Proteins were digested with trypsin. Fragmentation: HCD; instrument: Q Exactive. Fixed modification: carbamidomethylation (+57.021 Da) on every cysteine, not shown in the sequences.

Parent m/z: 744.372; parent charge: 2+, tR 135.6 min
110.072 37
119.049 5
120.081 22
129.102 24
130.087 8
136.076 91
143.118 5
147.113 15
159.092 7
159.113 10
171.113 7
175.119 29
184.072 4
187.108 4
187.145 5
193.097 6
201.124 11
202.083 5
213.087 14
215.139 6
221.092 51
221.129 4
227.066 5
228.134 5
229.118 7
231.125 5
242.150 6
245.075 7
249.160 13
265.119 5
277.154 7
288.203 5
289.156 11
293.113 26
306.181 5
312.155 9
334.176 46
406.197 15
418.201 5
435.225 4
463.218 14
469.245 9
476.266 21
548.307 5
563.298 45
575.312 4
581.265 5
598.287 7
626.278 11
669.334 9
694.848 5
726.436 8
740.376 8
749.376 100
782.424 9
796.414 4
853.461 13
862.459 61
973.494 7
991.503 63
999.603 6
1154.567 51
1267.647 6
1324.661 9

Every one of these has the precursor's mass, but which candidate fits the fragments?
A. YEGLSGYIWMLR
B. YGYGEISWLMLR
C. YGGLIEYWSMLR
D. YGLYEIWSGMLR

YGLYEIWSGMLR, listed as D. Matched b and y ions per candidate: 5 for A, 5 for B, 5 for C and 13 for D.

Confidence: 99%
Ion assignments: y1 at 175.119 | y2 at 288.203 | y4 at 476.266 | y5 at 563.298 | y6 at 749.376 | y7 at 862.459 | y8 at 991.503 | y9 at 1154.567 | y10 at 1267.647 | y11 at 1324.661 | b2 at 221.092 | b3 at 334.176 | b5 at 626.278 | y8-H2O at 973.494 | a2 at 193.097 | a3 at 306.181 | a5 at 598.287 | GL-CO internal at 143.118 | GL internal at 171.113 | LY-CO internal at 249.160 | YE-CO internal at 265.119 | LY internal at 277.154 | YE internal at 293.113 | LYE internal at 406.197 | GLYE internal at 463.218 | imm(Y) at 136.076 | imm(W) at 159.092